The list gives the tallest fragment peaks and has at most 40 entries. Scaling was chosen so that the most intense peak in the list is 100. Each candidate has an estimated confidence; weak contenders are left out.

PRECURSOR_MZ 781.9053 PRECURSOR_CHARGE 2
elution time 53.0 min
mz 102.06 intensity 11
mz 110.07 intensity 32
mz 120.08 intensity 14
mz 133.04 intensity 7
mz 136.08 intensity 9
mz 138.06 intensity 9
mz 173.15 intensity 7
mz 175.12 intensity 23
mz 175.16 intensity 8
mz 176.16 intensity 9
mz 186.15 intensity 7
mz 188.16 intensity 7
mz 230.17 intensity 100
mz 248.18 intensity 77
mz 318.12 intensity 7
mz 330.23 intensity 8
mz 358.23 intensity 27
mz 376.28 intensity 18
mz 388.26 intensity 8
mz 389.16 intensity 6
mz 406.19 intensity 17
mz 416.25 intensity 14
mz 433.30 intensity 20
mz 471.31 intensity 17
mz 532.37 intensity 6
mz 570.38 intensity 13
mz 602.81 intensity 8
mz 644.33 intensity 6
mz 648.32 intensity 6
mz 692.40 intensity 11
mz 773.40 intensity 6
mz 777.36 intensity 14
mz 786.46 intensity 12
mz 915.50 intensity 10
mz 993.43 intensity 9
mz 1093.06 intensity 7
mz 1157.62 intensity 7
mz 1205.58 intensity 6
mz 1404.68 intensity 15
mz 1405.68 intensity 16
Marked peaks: 175.12: y1; 406.19: y3; 648.32: y5; 777.36: y6; 993.43: y8; 1205.58: y10; 358.23: b1; 471.31: b2; 570.38: b3; 786.46: b5; 915.50: b6; 1157.62: b8; 318.12: y2-NH3; 389.16: y3-NH3; 330.23: a1; 773.40: prec-NH3 2+; 102.06: imm(E); 133.04: imm(C(cam)); 230.17: intact tag
Possible sequences:
* (tmt)-QLVTDELEAC(cam)R [99%]
Calculated monoisotopic mass: 1561.7973 Da; Error: -0.8 ppm; Intensity explained: 50%; Cleavages seen: 7 of 10; Protein's organism: Oreochromis niloticus

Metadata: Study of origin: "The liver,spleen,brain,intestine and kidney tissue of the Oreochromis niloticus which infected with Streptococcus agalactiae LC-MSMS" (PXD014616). The specimen is from Oreochromis niloticus niloticus. Digested with trypsin. Instrument and fragmentation method: Q Exactive, HCD.